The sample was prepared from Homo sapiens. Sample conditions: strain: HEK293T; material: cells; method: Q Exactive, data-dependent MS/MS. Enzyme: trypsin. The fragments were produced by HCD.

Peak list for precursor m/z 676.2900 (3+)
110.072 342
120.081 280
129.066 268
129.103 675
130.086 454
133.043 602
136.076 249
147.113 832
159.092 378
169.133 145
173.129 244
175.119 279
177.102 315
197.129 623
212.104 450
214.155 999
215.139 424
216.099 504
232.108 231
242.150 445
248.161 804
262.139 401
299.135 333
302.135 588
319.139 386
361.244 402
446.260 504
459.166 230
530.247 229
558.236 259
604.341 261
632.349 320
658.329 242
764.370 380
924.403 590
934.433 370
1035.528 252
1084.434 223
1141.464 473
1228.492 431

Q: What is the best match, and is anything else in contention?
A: QIPNSC(cam)VSGC(cam)C(cam)C(cam)GWLTK
Probability correct: 0.99

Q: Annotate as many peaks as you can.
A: 214.155 (a2), 147.113 (y1), 248.161 (y2), 129.103 (y1-H2O), 197.129 (internal-LT-H2O), 133.043 (C(cam) immonium), 924.403 (y7), 1141.464 (y9), 130.086 (y1-NH3), 212.104 (internal-PN), 242.150 (b2), 1228.492 (y10), 215.139 (internal-LT), 361.244 (y3), 764.370 (y6), 159.092 (W immonium), 299.135 (internal-PNS), 604.341 (y5), 558.236 (internal-PNSC(cam)V), 459.166 (internal-PNSC(cam)), 1084.434 (y8)

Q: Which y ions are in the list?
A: y1, y2, y3, y5, y6, y7, y8, y9 and y10.

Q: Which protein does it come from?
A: DDB1- and CUL4-associated factor 16 (DCAF16, Q9NXF7), residues 168 to 184.

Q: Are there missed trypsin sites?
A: Zero.

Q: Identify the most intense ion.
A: You are looking at a2 at m/z 214.155, which corresponds to the first 2 residues (QI), charge 1+, minus CO.